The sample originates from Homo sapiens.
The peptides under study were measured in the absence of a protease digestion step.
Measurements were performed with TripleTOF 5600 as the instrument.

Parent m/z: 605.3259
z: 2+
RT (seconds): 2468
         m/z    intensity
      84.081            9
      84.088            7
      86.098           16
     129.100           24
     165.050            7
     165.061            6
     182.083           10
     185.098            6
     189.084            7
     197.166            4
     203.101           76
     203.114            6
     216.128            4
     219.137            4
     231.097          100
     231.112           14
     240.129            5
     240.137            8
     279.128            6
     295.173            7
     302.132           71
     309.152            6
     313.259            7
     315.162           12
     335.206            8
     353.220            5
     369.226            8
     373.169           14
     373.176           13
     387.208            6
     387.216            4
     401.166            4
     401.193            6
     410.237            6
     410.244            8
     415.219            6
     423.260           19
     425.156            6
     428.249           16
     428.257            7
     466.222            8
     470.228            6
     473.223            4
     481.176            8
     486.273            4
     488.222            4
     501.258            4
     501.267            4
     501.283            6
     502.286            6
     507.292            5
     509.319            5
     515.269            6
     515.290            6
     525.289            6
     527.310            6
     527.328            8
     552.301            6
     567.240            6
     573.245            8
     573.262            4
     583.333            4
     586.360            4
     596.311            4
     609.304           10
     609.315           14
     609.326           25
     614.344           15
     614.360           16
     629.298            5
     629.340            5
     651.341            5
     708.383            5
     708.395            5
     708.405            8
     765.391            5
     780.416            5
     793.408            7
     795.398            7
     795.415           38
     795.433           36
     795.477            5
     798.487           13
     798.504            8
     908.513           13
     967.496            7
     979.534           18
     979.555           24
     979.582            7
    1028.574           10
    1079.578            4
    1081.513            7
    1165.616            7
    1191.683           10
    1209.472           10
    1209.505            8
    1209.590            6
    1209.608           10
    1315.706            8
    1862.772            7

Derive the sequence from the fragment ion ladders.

The 2+ precursor at m/z 605.3259 corresponds to a neutral mass of 1208.637 Da.

Beginning at water plus a proton (19.018), read the y ions from the C-terminus:
y1 182.083: +163.065 = Y
y3 423.260: +241.177 = a gap that could be K + L/I
y4 552.301: +129.041 = E
y5 609.326: +57.025 = G
y6 708.395: +99.069 = V
y7 795.433: +87.038 = S
y8 908.513: +113.080 = L/I
y9 979.555: +71.042 = A
Subtracting the last y ion from MH+: 230.09 = a gap that could be E + T, or M + V

From the N-terminus, the b series, with one proton (1.007) as its origin:
b2 231.097: +230.090 = a gap that could be E + T, or M + V
b3 302.132: +71.035 = A
b4 415.219: +113.087 = L/I
b ion 1028.574: +613.355 = a gap (residues unknown)
From the last b ion to the whole peptide (MH+ - H2O): 163.06 = Y

These singly charged ions give only part of the sequence: [230.090]ALSVGE[241.177]Y. L = Leu or Ile.

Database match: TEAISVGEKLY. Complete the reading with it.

TE accounts for the 230.090 gap (calc. 230.090).
KL accounts for the 241.177 gap (calc. 241.179).
Whole peptide: calculated 1208.629 Da, measured 1208.637.

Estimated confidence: firm
Peak identities: 84.081 [K-NH3 immonium], 86.098 [L/I immonium], 182.083 [y(1)], 203.101 [a(2)], 231.097 [b(2)], 302.132 [b(3)], 373.176 [int. SVGE], 415.219 [b(4)], 423.260 [y(3)], 428.249 [int. GEKL], 552.301 [y(4)], 596.311 [precursor-H2O 2+], 609.326 [y(5)], 708.395 [y(6)], 795.433 [y(7)], 908.513 [y(8)], 979.555 [y(9)], 1028.574 [b(10)]